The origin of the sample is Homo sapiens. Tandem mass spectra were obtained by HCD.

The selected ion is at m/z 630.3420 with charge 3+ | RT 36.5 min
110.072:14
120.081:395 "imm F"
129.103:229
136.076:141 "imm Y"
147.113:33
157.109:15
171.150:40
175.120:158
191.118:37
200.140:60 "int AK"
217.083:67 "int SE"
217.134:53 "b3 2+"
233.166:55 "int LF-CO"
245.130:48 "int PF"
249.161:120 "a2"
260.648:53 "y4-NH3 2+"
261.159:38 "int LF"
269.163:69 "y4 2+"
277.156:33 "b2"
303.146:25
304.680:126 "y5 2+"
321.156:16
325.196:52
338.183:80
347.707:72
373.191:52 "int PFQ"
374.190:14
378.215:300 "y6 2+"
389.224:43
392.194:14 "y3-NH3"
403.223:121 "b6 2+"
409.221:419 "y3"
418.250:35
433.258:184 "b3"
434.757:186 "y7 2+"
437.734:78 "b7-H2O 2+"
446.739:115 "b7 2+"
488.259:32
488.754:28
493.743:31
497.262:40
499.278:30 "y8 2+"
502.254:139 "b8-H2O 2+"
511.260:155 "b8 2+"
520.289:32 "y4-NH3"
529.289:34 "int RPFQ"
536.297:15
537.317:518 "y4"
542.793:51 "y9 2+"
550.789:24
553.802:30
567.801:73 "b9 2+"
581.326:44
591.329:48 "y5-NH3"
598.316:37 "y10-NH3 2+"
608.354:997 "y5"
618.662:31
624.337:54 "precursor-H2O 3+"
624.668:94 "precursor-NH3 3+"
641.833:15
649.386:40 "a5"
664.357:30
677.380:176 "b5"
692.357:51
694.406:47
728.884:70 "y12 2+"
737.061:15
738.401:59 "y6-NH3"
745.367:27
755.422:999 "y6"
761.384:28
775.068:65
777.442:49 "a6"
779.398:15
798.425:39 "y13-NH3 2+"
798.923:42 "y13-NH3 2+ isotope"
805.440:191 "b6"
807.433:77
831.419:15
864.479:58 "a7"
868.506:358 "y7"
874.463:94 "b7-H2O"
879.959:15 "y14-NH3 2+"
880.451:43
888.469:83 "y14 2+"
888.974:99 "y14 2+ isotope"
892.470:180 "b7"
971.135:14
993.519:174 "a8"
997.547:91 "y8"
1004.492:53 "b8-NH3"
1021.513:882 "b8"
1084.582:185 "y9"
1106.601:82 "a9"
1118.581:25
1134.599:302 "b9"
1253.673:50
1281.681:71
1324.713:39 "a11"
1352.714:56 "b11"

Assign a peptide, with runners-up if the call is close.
{"LYRPFQSELFAKRAY": "90%", "LYRPFQSELFAKARY": "10%"}

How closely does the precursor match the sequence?
From the calculated m/z, 630.3405, an error of +2.4 ppm follows.

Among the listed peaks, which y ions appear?
y3, y4, y5, y6, y7, y8, y9, y12 and y14.

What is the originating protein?
Mitogen-activated protein kinase 12 (MAPK12, P53778), residues 58 to 72.

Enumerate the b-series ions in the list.
b2, b3, b5, b6, b7, b8, b9 and b11.